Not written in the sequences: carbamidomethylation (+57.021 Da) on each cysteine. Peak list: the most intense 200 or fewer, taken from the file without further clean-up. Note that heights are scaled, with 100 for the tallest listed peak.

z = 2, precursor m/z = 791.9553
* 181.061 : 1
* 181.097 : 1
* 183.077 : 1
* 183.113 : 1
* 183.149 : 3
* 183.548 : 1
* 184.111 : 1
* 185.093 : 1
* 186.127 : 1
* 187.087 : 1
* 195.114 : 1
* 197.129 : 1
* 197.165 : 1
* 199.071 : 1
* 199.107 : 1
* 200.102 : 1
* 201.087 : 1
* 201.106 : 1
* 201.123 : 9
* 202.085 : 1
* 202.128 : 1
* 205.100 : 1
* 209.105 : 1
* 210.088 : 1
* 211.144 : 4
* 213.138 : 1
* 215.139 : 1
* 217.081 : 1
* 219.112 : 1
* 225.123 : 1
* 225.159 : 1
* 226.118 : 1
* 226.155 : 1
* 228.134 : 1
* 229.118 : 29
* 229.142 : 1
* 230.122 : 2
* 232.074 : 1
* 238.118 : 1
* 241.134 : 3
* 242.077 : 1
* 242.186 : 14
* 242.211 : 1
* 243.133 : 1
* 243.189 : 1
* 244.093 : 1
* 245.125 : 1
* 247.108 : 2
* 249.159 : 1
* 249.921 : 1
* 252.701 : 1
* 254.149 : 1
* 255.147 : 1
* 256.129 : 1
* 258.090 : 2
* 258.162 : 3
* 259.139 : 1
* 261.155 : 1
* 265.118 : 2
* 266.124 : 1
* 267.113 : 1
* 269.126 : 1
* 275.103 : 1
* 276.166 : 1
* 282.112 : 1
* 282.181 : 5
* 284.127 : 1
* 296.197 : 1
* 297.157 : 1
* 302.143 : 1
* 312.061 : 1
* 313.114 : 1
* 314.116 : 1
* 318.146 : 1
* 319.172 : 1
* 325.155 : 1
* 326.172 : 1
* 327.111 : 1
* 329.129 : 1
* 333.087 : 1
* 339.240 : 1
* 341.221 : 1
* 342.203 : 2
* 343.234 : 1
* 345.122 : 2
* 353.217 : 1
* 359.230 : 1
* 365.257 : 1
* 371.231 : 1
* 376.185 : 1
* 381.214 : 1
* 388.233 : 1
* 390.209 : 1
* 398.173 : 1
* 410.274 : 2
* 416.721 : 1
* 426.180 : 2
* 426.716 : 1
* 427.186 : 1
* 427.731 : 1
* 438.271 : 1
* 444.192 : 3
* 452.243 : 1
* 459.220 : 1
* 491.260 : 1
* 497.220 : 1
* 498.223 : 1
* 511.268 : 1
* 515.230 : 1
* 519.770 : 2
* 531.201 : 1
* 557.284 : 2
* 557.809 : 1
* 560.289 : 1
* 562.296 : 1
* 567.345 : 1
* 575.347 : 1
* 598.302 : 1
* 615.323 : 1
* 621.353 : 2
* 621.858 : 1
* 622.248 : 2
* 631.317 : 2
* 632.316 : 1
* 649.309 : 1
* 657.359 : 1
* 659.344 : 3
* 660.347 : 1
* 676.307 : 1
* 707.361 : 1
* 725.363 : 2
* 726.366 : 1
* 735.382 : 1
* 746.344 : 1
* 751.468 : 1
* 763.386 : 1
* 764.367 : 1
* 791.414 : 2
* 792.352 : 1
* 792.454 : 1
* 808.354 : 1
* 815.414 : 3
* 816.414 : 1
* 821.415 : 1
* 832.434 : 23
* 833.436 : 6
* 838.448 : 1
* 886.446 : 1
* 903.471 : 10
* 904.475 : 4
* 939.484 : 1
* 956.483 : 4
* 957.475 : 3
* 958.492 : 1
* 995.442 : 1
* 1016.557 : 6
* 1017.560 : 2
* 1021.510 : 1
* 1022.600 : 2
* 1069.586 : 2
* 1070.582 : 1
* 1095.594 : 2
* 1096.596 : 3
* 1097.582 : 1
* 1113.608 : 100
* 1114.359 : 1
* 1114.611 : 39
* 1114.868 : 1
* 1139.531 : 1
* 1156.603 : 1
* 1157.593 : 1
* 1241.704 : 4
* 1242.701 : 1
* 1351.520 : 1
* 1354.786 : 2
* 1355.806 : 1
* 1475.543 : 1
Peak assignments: y(2) at 276.166; y(5) at 575.347; y(6) at 735.382; y(7) at 832.434; y(7)++ at 416.721; y(8) at 903.471; y(8)++ at 452.243; y(9) at 1016.557; y(10) at 1113.608; y(11) at 1241.704; y(11)++ at 621.353; y(12) at 1354.786; b(2) at 229.118; b(3) at 342.203; b(5) at 567.345; b(7) at 751.468; b(10) at 1095.594; y(2)-NH3 at 259.139; y(7)-NH3 at 815.414; y(8)-NH3 at 886.446; a(2) at 201.123; int(PL-CO) at 183.149; int(IT-H2O) at 197.129; int(PL) at 211.144; int(IT) at 215.139; int(EL-H2O) at 225.123; int(KP) at 226.155; int(LK) at 242.186; int(EL) at 243.133; int(PC) at 258.090; int(PLA) at 282.181; int(PCS-H2O) at 327.111; int(APC) at 329.129; int(LKP) at 339.240; int(PCS) at 345.122; int(ELK-H2O) at 353.217; int(ELK) at 371.231; int(KPLA) at 410.274; int(PCSV) at 444.192; a(2) 13C at 202.128; b(2) 13C at 230.122; int(LK) 13C at 243.189; y(11)++ 13C at 621.858; y(7)-NH3 13C at 816.414; y(7) 13C at 833.436; y(8) 13C at 904.475; y(9) 13C at 1017.560; b(10) 13C at 1096.596; y(10) 13C at 1114.611; y(11) 13C at 1242.701
Proposed peptides:
1. VELKPLAPCSVITR [99%]
Modifications: only the fixed ones; Theoretical neutral mass: 1581.8912 Da; Precursor error: +3.0 ppm; Backbone bonds with an ion: 10 of 13; Neutral mass: 1581.896 Da; Residues the ladder does not order: V1-E2, V11-I12, T13-R14

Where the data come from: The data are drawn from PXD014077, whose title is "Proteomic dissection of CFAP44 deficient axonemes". The specimen is from Leishmania mexicana MHOM/GT/2001/U1103. Sample conditions: strain: MHOM/GT/2001/U1103 Cas9 T7; material: flagellar skeletons (axonemes) of promastigotes; genotype: parental (Cas9 T7); extract: detergent- and salt-insoluble flagellar skeleton fraction. Digestion protease: trypsin. Fragmentation by HCD; spectra measured on Q Exactive.